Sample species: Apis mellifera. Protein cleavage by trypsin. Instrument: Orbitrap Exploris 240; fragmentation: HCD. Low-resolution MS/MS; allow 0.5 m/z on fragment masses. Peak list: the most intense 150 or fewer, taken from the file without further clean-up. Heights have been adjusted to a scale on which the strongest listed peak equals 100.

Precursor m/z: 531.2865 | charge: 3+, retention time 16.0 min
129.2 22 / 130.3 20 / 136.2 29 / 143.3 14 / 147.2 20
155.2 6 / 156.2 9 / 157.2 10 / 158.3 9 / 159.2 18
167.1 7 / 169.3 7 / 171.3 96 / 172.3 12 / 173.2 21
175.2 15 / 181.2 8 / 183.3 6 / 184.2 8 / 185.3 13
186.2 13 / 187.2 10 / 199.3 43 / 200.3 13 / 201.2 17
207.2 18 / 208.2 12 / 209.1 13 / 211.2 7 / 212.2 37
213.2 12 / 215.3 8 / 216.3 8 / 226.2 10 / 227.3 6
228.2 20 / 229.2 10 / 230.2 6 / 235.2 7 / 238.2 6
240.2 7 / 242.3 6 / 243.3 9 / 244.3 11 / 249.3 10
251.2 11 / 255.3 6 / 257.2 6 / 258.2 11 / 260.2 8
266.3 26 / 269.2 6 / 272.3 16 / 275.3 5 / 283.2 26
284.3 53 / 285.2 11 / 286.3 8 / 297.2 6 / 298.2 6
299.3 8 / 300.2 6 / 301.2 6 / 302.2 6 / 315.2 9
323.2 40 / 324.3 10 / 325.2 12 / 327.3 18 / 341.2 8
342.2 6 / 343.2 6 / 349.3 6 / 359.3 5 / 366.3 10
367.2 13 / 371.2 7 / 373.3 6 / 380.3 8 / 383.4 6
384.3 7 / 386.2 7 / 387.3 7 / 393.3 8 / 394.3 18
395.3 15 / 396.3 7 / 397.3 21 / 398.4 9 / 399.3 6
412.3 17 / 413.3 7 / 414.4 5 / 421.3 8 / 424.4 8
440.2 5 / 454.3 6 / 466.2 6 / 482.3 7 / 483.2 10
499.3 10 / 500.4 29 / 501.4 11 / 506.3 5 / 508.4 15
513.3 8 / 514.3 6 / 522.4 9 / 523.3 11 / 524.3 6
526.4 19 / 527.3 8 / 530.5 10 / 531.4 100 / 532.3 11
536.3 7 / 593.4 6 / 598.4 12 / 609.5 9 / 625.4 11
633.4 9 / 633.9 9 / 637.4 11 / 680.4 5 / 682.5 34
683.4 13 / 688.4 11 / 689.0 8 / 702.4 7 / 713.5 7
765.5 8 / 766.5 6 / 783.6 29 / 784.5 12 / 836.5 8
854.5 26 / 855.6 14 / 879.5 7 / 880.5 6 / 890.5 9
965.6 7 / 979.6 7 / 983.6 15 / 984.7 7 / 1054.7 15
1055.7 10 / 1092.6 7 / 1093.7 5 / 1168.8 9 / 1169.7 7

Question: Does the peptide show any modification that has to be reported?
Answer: No, none to report.

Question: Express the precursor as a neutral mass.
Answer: M = (m/z − 1.00728) × 3 = 1590.838 Da.

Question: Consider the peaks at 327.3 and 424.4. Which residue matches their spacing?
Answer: Here the gap is 97.1, a match for proline (P) with its residue mass of 97.1.

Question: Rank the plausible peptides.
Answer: VVQPNAEATGVELHK (99%)

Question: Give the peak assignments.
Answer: 129.2 = y1-H2O | 147.2 = y1 | 171.3 = a2 | 181.2 = b2-H2O | 199.3 = b2 | 266.3 = y2-H2O | 284.3 = y2 | 299.3 = a3 | 327.3 = b3 | 397.3 = y3 | 424.4 = b4 | 508.4 = y4-H2O | 526.4 = y4 | 527.3 = y4 isotope | 598.4 = b12^2 | 609.5 = b6 | 625.4 = y5 | 633.4 = y12^2 | 682.5 = y6 | 683.4 = y6 isotope | 783.6 = y7 | 784.5 = y7 isotope | 854.5 = y8 | 855.6 = y8 isotope | 965.6 = y9-H2O | 983.6 = y9 | 984.7 = y9 isotope | 1054.7 = y10 | 1055.7 = y10 isotope

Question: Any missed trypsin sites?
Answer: No.

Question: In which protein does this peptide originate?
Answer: Mitochondrial import inner membrane translocase subunit TIM44 (LOC412409, A0A7M7R9U3), residues 227 to 241.

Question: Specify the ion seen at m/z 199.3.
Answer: m/z 199.3 is identified as b2, representing the first 2 residues (VV), charge 1+.

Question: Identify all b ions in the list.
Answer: b2, b3, b4, b6 and b12.